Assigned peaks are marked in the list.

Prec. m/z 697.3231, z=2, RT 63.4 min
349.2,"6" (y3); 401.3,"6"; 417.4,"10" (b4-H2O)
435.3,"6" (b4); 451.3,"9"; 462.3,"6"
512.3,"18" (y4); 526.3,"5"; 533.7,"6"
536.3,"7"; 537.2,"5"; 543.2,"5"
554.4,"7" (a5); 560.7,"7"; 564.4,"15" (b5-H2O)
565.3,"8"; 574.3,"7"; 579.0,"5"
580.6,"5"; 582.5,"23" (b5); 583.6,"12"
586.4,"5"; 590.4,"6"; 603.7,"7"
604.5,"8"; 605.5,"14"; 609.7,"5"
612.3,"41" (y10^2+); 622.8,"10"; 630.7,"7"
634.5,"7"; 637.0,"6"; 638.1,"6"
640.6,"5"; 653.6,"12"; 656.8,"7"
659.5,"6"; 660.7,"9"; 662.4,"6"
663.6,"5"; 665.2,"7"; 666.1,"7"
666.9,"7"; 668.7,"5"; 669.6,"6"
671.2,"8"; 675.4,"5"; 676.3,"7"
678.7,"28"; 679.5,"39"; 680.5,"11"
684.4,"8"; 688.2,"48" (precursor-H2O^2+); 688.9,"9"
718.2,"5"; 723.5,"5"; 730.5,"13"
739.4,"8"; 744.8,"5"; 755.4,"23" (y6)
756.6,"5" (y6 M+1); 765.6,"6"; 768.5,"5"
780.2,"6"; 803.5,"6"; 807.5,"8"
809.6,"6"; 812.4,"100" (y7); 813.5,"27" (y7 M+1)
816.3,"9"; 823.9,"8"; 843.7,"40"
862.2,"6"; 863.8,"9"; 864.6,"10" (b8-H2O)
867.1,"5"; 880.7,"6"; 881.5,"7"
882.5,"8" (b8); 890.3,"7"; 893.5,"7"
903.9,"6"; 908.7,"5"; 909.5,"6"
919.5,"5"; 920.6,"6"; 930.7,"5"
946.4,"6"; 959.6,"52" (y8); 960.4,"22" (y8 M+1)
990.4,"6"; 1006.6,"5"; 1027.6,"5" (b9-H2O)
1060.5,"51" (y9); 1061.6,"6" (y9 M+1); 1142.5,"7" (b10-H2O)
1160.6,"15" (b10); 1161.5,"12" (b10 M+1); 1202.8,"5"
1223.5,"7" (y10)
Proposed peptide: LGYTFGGWYDSK
Probability: 0.99
Modified residues: none
Chemical formula: C67H88N14O19
Monoisotopic mass: 1392.6350 Da
Matched intensity: 47%
Bond coverage: 8 of 11
Protein match: Listeria/Bacterioides repeat-containing protein (SAMN02745229_03511, A0A1M6DFM6)
Residues: 776-787
Observed mass: 1392.632 Da

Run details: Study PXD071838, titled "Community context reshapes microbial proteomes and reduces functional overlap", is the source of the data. The peptides result from digestion with trypsin. How were the ions fragmented? By CID. Low-resolution MS/MS; allow 0.5 m/z on fragment masses.